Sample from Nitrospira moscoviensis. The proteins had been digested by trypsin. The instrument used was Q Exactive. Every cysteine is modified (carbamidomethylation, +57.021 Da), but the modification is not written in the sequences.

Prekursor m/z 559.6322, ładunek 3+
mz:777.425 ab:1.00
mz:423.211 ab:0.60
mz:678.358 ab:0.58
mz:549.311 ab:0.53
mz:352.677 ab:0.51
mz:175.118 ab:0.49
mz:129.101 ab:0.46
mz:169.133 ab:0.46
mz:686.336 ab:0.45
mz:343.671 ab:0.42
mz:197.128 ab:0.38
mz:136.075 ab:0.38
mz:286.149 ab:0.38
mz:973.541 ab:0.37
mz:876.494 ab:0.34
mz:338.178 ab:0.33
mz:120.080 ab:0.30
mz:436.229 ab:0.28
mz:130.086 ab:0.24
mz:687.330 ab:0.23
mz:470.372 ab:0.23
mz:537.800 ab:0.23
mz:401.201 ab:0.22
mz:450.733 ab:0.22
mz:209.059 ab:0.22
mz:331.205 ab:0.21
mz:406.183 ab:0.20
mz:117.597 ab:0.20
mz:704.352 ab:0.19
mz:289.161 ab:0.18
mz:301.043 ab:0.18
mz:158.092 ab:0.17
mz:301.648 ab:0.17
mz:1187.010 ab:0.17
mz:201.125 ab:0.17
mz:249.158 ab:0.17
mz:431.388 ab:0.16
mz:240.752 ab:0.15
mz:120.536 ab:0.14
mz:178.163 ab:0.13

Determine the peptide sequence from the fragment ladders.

The precursor at m/z 559.6322 with charge 3+ has a neutral mass of 1675.875 Da.

From a start of water plus a proton (19.018), the y ions read from the C-terminal end:
y1 175.118: +156.100 = R
y2 289.161: +114.043 = N
y3 436.229: +147.068 = F
y4 549.311: +113.082 = L/I
y5 678.358: +129.047 = E
y6 777.425: +99.067 = V
y7 876.494: +99.069 = V
y8 973.541: +97.047 = P
Step from the last y ion to MH+: 703.34 = a stretch that the mass alone does not identify

b ladder from the N-terminus, baseline proton = 1.007:
b2 286.149: +285.142 = a gap that may be E + R, or V + W (this step gives no order)
b3 423.211: +137.062 = H
b(n) 704.352: +281.141 = a stretch that the mass alone does not identify

Reading, N- to C-terminus: <285.142>H<281.141>PVVELFNR (unresolved stretches are given as masses). Each L may be isoleucine.

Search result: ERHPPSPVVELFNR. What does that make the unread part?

The gap of 285.142 is ER, calculated 285.144.
The gap of 281.141 is PPS, calculated 281.138.
Its calculated mass is 1675.879 Da, and the precursor gives 1675.875.

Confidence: very high
Annotated peaks: 120.080: Imm-F | 158.092: y1-NH3 | 169.133: internal PV-CO | 175.118: y1 | 197.128: internal PV | 286.149: b2 | 289.161: y2 | 343.671: b6-H2O++ | 352.677: b6++ | 401.201: b7++ | 406.183: b3-NH3 | 423.211: b3 | 436.229: y3 | 450.733: b8++ | 549.311: y4 | 678.358: y5 | 686.336: b6-H2O | 687.330: b6-NH3 | 704.352: b6 | 777.425: y6 | 876.494: y7 | 973.541: y8